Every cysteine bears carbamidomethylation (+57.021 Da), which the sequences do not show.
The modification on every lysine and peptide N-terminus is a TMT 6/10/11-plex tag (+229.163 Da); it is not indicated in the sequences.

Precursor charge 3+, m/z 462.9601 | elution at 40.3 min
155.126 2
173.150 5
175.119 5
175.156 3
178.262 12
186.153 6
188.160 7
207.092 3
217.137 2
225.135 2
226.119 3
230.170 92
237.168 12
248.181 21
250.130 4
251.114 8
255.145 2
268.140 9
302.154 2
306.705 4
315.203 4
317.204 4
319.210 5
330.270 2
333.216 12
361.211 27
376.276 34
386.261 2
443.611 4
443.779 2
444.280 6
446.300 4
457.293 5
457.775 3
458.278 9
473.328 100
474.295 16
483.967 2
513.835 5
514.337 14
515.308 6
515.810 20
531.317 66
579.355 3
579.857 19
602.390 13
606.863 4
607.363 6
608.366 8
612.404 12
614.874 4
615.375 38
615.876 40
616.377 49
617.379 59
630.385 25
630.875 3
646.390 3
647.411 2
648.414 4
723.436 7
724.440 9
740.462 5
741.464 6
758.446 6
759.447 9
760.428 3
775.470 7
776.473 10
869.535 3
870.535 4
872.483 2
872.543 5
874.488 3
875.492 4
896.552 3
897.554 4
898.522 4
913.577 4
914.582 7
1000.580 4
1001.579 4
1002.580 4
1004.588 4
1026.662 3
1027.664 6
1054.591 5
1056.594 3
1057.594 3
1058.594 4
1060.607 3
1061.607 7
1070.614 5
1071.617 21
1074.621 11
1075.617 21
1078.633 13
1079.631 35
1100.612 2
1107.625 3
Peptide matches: {"MLGVQRPK": "high, 99%"}
Mods: only the fixed ones
Error: +0.1 ppm
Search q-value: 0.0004
Observed mass: 1385.858 Da
Residues whose order the peaks leave open: none
Peak annotations:
230.17 tag ion
237.17 y_2^2
306.71 y_3-NH3^2
333.22 a_1
361.21 b_1
376.28 y_1
446.30 a_2
457.29 y_6^2
457.78 b_6^2
473.33 y_2
474.30 b_2
513.84 y_7^2
531.32 b_3
602.39 a_4
612.40 y_3-NH3
630.39 b_4
740.46 y_4-NH3
758.45 b_5
896.55 y_6-NH3
913.58 y_6
1026.66 y_7

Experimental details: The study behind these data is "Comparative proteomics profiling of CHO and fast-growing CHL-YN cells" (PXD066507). The origin of the sample is Cricetulus griseus. The sample: tmt channels: CHO-K1-IgG cells, CHL-YN-IgG cells, lung tissue (triplicates); fraction: 23. Protein digestion was performed with trypsin. Setup: Orbitrap Fusion Lumos, HCD.